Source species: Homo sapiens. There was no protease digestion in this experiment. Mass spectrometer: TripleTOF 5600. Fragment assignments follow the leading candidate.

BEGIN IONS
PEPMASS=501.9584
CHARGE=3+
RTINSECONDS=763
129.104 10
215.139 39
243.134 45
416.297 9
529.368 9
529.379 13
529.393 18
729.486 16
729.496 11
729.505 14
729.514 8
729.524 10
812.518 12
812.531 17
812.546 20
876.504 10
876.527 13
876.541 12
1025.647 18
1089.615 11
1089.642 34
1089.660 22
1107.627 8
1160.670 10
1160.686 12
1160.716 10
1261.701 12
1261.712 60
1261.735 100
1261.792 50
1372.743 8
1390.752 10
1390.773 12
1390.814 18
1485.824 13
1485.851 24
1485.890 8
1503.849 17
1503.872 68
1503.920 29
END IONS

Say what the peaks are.
416.30 is y3 +IKR, 529.38 is y4 +L, 729.50 is y6 +TV, 876.53 is y7 +M[+15.9949], 1089.64 is y10 +GGV, 1160.69 is y11 +A, 1261.74 is y12 +T, 1390.77 is y13 +E, 243.13 is b2 +IE, 812.53 is y7-CH4SO, 1025.65 is y10-CH4SO, 1372.74 is y13-H2O, 215.14 is a2, 1503.85 is parent

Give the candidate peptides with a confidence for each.
  IETAGGVM[+15.9949]TVLIKR: 0.99

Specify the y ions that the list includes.
y3, y4, y6, y7, y10, y11, y12 and y13.

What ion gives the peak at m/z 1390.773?
m/z 1390.773 is y13: the last 13 residues (ETAGGVMTVLIKR), charge 1+.

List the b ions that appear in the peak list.
b2.

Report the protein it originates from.
Heat shock cognate 71 kDa protein (HSPA8, P11142), residues 403 to 416.